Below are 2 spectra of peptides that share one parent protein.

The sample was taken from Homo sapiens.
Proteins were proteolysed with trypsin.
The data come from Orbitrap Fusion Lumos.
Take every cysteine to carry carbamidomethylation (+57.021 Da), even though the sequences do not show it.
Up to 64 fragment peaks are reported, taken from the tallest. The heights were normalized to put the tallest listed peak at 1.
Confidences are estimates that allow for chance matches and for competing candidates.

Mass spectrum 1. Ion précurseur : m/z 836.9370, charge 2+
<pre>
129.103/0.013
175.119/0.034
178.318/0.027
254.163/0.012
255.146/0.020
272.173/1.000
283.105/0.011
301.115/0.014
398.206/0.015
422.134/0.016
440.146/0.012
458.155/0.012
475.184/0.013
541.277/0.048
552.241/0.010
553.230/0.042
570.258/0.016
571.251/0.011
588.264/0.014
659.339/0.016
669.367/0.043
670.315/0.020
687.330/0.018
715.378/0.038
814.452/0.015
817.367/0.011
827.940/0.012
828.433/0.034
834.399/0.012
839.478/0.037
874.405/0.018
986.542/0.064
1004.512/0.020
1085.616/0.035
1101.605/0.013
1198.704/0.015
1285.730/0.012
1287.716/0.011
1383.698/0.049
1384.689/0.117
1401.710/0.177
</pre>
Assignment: QGDSSLVFGIKPGDPR
ID confidence: 99%
Annotation:
272.173: y2
1401.710: b14
1384.689: b14-NH3
986.542: y9
1383.698: b14-H2O
541.277: y5
669.367: y6
839.478: y8
1085.616: y10
175.119: y1
828.433: p-NH3^2+
255.146: y2-NH3
1004.512: b10
670.315: b7-NH3
874.405: b9-NH3
687.330: b7
570.258: b6-H2O
659.339: a7
398.206: int KPGD
1198.704: y11
301.115: b3
588.264: b6
475.184: b5
834.399: b8
827.940: p-H2O^2+
1285.730: y12
254.163: y2-H2O
458.155: b5-NH3
817.367: b8-NH3
283.105: b3-H2O

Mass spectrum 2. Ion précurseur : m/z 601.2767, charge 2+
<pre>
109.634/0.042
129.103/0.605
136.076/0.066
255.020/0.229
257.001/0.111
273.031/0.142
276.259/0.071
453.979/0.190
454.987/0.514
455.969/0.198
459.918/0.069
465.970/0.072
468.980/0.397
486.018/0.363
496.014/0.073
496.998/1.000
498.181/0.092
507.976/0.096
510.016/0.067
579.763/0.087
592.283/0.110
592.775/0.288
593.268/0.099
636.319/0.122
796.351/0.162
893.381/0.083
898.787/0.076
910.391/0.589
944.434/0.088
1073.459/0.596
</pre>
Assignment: KYNCTLCSR
ID confidence: 99%
Annotation:
1073.459: y8
910.391: y7
796.351: y6
636.319: y5
136.076: imm Y

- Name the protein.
  DNA-directed RNA polymerase I subunit RPA2 (POLR1B, Q9H9Y6).

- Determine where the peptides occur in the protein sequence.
  QGDSSLVFGIKPGDPR (787-802), KYNCTLCSR (1095-1103).

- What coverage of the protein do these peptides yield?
  Coverage 2% (25/1135 residues).